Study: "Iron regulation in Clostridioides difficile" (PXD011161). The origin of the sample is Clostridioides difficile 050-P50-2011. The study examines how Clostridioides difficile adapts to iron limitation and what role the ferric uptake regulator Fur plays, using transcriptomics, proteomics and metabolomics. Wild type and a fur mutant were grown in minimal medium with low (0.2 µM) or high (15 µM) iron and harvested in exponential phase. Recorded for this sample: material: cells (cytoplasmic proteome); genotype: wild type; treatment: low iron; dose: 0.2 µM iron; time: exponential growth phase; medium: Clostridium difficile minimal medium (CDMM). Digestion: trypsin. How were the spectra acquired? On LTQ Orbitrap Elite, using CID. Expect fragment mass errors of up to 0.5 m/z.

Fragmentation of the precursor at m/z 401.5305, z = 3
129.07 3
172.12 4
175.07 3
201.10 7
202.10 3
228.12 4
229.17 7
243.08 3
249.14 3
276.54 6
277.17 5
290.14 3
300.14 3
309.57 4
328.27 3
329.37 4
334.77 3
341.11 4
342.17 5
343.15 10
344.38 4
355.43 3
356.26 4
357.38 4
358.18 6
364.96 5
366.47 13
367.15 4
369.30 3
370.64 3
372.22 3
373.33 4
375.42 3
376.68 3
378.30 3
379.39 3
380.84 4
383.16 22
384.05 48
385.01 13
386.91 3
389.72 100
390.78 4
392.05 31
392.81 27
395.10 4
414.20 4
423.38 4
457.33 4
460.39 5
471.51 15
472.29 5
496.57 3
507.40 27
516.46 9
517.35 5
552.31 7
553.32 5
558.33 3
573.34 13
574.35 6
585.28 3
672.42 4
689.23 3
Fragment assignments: y2 +DR at 290.14 | y6++ at 366.47 | y9++ +ADL at 516.46 | y10++ +N at 573.34 | b2 +GN at 172.12 | b3 +A at 243.08 | b4 +D at 358.18 | b6 +LN at 585.28 | y9-H2O++ at 507.40
Potential peptides: {"GNADLNTQVDR": "99%"}
Modified residues: none
Intensity explained: 15%
Cleavages seen: 7 of 10
Observed mass: 1201.570 Da
Stretches of unproven order: T7-V9, D10-R11